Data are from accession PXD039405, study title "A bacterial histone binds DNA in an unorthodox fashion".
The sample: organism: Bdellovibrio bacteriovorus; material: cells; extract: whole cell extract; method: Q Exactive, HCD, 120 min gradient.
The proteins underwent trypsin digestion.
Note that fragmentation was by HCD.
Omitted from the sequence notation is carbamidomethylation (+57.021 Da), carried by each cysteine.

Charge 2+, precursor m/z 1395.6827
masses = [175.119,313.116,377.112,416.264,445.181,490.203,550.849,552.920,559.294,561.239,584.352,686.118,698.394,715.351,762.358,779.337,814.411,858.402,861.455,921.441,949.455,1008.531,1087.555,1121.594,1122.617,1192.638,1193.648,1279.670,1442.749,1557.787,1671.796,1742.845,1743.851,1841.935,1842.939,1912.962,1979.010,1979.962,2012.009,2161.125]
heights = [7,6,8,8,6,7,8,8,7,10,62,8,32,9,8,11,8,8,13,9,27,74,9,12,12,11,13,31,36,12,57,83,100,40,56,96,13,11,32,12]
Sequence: ALGM(+15.99)GDAFVAVANDYSAIFYNPAGLAR, probability 0.99
Elemental formula: C126H188N32O38S
Intensity explained: 86%
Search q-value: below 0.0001
Measured neutral mass: 2789.351 Da
Order not shown by the fragments: A1-D6, A7-F8, P22-A23, G24-A26
Fragment annotation: [(175.12, "y1 +R"), (416.26, "y4 +GLA"), (584.35, "y6 +PA"), (698.39, "y7 +N"), (861.46, "y8 +Y"), (1008.53, "y9 +F"), (1121.59, "y10 +I"), (1192.64, "y11 +A"), (1279.67, "y12 +S"), (1442.75, "y13 +Y"), (1557.79, "y14 +D"), (1671.80, "y15 +N"), (1742.85, "y16 +A"), (1841.94, "y17 +V"), (1912.96, "y18 +A"), (2012.01, "y19 +V"), (561.24, "b6"), (779.34, "b8 +AF"), (949.46, "b10 +VA"), (814.41, "b9-CH4SO"), (377.11, "int GM(+15.99)GD"), (1193.65, "y11 isotope"), (1743.85, "y16 isotope"), (1842.94, "y17 isotope")]